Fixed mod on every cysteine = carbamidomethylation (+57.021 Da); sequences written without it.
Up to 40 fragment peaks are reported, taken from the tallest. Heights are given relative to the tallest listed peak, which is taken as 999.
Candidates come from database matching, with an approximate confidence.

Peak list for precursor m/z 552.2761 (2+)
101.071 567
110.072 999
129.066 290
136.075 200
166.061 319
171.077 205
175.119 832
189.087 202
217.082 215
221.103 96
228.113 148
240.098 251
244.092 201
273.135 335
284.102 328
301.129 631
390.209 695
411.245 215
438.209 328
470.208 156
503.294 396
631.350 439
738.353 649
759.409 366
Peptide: TDQQQLSQR 99%
Elemental formula: C43H74N16O18
Theoretical neutral mass: 1102.5367 Da
Precursor error: +0.9 ppm
Backbone bonds with an ion: 6 of 8
Precursor neutral mass: 1102.538 Da
Termini: one end was not made by the enzyme
Order not fixed by the main ion series: T1-D2, S7-Q8
Ion assignments: Imm-Q (101.071), y1 (175.119), a2 (189.087), b2 (217.082), y3 (390.209), y4 (503.294), y5 (631.350), y6 (759.409)

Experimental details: The origin of the sample is Synechococcus elongatus PCC 7942 = FACHB-805. Recorded for this sample: strain: PCC 7942; material: isolated thylakoid membranes; genotype: wild type; medium: BG11; treatment: growth light (40 µmol photons m-2 s-1); time: 14 days. Enzymatic digestion was performed using trypsin. The instrument was Q Exactive.